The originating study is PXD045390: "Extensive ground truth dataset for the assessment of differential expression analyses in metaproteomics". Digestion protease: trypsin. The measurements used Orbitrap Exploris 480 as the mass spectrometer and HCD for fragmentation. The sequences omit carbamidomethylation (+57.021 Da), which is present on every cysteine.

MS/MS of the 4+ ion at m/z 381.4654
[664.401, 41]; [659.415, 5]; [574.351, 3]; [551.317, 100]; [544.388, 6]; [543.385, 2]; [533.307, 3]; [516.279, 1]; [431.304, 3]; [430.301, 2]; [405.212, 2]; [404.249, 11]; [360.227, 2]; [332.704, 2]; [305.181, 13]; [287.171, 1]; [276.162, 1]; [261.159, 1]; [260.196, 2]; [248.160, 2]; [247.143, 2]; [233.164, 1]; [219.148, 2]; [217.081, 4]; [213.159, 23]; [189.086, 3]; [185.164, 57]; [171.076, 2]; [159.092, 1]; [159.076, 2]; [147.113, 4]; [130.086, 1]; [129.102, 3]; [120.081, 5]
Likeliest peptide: LPEKTDVHAIMLR (possible)
Peak labels:
- 551.317: b5-H2O
- 276.162: b5-H2O++